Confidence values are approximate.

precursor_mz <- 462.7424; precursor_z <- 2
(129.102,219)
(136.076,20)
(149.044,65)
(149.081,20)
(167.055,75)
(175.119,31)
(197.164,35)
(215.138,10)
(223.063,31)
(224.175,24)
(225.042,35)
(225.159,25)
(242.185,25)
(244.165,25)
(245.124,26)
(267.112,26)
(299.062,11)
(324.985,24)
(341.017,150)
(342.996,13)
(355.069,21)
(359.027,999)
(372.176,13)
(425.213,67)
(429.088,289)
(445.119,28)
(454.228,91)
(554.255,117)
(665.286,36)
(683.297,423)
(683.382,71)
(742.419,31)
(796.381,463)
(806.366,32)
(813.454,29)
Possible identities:
1. KLEEYSR | high
Mods: none | Intensity explained: 38% | Backbone bonds with an ion: 5 of 6 | Protein: Coiled-coil protein (SS50377_13614, V6LRQ0) | Organism: Spironucleus salmonicida | Neutral mass: 923.470 Da | Order taken from the database: Y5-S6
Annotation: [(796.381, "y6"), (683.297, "y5"), (554.255, "y4"), (454.228, "prec-17^2+"), (425.213, "y3"), (665.286, "y5-18"), (175.119, "y1"), (245.124, "y2-17"), (225.159, "b2-17"), (242.185, "b2"), (224.175, "b2-18"), (136.076, "imm. Y"), (372.176, "int. LEE")]

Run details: The sample was prepared from Spironucleus salmonicida. The sample: extract: native anti-HA co-immunoprecipitation eluate. Protease used: trypsin. Which instrument? Orbitrap Fusion Lumos.